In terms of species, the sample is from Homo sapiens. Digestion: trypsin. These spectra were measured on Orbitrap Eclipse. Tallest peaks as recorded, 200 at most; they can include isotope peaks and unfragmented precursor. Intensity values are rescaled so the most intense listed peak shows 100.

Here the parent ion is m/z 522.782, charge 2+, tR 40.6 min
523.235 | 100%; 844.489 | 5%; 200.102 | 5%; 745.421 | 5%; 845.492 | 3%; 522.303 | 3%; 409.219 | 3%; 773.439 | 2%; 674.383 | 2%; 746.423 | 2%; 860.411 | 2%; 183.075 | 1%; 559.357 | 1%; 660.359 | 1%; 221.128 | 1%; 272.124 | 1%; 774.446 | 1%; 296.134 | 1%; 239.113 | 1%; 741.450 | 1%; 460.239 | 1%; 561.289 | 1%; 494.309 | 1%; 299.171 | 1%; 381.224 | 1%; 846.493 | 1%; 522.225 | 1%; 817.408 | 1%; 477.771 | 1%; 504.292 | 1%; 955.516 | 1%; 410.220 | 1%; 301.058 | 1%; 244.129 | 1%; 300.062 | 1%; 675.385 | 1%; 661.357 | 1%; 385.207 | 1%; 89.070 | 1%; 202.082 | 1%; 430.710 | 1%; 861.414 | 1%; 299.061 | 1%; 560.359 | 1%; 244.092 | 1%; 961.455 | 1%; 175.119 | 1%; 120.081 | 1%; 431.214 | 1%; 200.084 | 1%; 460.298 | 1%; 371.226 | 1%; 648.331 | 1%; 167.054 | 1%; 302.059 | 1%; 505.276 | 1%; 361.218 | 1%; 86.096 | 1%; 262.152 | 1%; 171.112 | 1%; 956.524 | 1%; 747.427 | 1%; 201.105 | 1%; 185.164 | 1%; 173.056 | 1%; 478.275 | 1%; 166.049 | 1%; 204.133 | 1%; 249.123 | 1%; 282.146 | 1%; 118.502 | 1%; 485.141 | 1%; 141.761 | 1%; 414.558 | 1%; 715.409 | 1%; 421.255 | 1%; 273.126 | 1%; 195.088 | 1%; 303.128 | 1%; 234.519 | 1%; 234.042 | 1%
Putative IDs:
- DGVIVTPSEK (confident, 99%)
PTMs: none
Chemical formula: C45H77N11O17
Share of listed intensity explained: 6%
Backbone bonds with an ion: 5 of 9
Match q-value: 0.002
From protein: Interleukin enhancer-binding factor 2 (ILF2, Q12905)
Location: 347-356
Measured neutral mass: 1043.549 Da
Specificity: one end was not made by the enzyme
Order not fixed by the main ion series: D1-G2, P7-K10
Fragment ions:
- 86.096: immonium L/I
- 173.056: b2
- 244.129: a3
- 272.124: b3
- 273.126: b3 iso1
- 385.207: b4
- 460.239: y4
- 561.289: y5
- 660.359: y6
- 661.357: y6 iso1
- 773.439: y7
- 774.446: y7 iso1